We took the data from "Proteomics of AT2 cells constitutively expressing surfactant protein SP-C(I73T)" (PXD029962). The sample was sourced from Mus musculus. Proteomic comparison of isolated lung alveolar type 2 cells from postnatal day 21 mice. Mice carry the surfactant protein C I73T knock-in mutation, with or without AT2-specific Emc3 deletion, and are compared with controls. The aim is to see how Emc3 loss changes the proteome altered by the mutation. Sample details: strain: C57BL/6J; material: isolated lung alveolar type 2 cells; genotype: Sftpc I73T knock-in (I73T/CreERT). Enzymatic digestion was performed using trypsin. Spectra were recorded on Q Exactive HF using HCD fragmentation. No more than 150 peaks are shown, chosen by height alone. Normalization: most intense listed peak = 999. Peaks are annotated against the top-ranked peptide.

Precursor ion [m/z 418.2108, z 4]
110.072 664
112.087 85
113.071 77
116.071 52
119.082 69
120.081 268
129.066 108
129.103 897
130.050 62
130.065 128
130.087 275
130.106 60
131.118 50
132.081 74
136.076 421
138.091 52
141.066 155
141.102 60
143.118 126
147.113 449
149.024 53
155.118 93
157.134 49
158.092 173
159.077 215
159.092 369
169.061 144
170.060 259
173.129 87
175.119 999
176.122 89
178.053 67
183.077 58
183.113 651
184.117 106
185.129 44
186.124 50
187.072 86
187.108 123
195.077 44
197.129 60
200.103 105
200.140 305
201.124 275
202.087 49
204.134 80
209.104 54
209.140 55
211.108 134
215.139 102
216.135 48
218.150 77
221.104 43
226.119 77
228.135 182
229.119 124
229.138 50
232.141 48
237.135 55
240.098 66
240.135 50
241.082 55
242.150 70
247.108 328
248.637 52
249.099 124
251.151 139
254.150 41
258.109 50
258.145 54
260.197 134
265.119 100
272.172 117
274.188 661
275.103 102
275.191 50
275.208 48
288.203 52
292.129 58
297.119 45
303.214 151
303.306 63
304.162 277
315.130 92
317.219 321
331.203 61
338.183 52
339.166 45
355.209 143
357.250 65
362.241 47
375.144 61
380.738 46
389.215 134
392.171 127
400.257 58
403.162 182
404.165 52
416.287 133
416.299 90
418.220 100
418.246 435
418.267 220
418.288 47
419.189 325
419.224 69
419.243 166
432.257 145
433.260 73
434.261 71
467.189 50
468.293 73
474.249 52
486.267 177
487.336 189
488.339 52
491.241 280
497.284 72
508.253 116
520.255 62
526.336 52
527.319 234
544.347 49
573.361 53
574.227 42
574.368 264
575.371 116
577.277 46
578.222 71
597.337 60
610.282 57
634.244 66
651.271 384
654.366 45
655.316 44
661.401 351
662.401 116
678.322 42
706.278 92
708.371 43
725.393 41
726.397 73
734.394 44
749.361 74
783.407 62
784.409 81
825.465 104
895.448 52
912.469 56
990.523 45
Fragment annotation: 110.072 imm(H), 112.087 imm(R-NH3), 158.092 y1-NH3, 159.077 a2, 169.061 b2-H2O, 175.119 y1, 176.122 y1 M+1, 187.072 b2, 200.140 y3-NH3²⁺, 297.119 internal-GEQ-H2O, 303.214 y2, 315.130 internal-GEQ, 331.203 y6²⁺, 380.738 y7²⁺, 400.257 internal-SALK, 416.299 y3, 467.189 internal-HVDD, 487.336 y4, 488.339 y4 M+1, 574.368 y5, 575.371 y5 M+1, 661.401 y6, 662.401 y6 M+1, 990.523 y9
Peptide matches: {"EGEQHVDDVSSALKR": "high"}
Mods: none; Monoisotopic mass: 1668.8067 Da; Intensity explained: 22%; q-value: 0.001; Protein match: Arf-GAP with Rho-GAP domain, ANK repeat and PH domain-containing protein 1 (Arap1, Q4LDD4); Location: 1021-1035; Neutral mass: 1668.814 Da